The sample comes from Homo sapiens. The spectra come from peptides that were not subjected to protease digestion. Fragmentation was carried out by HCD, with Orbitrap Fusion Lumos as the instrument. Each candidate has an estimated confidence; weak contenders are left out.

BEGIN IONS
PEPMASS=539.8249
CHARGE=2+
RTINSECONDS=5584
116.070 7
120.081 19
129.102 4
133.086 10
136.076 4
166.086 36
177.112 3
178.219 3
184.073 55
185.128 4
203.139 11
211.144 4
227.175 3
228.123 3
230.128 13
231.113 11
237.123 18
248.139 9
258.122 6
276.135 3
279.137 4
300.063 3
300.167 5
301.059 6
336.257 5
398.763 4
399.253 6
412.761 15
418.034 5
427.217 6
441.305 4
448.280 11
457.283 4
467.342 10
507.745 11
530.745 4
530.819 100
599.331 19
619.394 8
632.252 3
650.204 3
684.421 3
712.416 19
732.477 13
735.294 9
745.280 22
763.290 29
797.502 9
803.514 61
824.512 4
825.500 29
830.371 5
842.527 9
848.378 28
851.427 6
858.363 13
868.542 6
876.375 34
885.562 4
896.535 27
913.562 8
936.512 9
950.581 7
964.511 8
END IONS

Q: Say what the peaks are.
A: 166.086 y1 +F, 237.123 y2 +A, 619.394 y5 +RLL, 732.477 y6 +L, 803.514 y7 +A, 950.581 y8 +F, 276.135 b2 +QF, 842.527 b7, 913.562 b8 +A, 457.283 b8^2+, 258.122 b2-H2O, 599.331 b5-NH3, 300.167 b5-NH3^2+, 712.416 b6-NH3, 824.512 b7-H2O, 825.500 b7-NH3, 412.761 b7-H2O^2+, 896.535 b8-NH3, 448.280 b8-H2O^2+, 248.139 a2, 885.562 a8, 530.819 precursor-H2O^2+, 185.128 internal AL, 227.175 internal LL, 120.081 imm(F)

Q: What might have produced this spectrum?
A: {"QFALRLLAF": "confident, 99%"}

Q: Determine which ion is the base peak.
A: The annotation at m/z 530.819 is precursor-H2O^2+, which stands for the whole peptide after loss of water.

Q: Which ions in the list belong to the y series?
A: y1, y2, y5, y6, y7 and y8.